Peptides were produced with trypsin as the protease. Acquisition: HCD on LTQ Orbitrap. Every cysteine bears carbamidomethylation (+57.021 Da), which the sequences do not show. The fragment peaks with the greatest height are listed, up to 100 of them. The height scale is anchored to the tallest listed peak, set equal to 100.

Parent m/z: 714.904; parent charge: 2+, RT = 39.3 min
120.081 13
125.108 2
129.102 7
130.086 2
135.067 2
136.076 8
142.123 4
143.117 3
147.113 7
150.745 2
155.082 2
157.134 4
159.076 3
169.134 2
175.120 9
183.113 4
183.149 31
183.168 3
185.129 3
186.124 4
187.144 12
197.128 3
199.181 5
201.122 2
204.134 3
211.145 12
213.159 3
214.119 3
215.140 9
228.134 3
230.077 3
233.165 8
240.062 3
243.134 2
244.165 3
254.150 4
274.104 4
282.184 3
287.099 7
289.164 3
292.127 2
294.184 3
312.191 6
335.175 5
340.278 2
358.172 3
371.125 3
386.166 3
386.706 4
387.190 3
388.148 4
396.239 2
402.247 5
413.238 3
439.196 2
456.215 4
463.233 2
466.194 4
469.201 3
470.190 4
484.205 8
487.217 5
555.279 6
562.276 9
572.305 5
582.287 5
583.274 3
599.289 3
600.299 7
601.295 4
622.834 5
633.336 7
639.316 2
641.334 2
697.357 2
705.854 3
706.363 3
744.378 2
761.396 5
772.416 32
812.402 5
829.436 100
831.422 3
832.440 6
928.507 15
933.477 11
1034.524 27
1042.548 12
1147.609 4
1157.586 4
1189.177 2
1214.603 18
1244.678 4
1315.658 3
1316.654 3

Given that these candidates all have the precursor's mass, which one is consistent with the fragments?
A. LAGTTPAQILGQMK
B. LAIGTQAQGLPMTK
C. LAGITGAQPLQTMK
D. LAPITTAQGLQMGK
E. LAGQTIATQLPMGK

Answer: D
The number of matched b and y ions is 5 for A, 4 for B, 4 for C, 14 for D and 6 for E.

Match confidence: 0.99
Marked peaks: y10 1034.52; y9 933.48; y6 633.34; y1 147.11; y1-H2O 129.10; y8 832.44; y7 761.40; y12^2 622.83; y3 335.18; y11 1147.61; y12 1244.68; a2 157.13; y2-H2O 186.12; b2 185.13; y2 204.13; b3 282.18; y7-NH3 744.38; y4 463.23; y1-NH3 130.09